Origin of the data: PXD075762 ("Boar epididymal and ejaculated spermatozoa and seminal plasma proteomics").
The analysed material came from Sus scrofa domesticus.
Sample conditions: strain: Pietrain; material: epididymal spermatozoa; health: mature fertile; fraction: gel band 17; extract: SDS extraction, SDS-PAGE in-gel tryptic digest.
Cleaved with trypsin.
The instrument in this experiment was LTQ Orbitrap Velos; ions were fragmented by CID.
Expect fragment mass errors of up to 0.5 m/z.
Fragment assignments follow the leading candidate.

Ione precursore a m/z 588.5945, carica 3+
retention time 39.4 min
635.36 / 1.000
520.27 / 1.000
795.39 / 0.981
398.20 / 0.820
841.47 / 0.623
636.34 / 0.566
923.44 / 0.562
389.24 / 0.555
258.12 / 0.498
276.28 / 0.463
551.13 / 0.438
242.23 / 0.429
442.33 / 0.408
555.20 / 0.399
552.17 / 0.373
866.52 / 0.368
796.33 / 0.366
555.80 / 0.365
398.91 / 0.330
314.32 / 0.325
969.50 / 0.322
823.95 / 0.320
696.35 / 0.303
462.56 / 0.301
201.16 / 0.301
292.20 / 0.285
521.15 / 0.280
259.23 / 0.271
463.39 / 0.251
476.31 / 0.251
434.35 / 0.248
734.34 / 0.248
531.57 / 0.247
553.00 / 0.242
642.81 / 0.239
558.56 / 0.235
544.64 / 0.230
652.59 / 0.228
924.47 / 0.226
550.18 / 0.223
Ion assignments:
520.27: y6
635.36: y7 +D
795.39: y8 +C[Carbamidomethyl]
398.20: y8(2+)
866.52: y9 +A
923.44: y10 +G
462.56: y10(2+)
555.20: y11(2+) +W
292.20: b2 +YK
841.47: b6
969.50: b8 +GA
476.31: b8-H2O(2+)
521.15: y6 M+1
796.33: y8 M+1
924.47: y10 M+1
Hits:
1. YKFESWGAC[Carbamidomethyl]DGGTGTK 99%
Modifications: carbamidomethylation on C9
Molecular formula: C77H110N20O26S
Theoretical neutral mass: 1762.7621 Da
Precursor error: -0.2 ppm
Share of listed intensity explained: 48%
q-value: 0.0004
Measured neutral mass: 1762.762 Da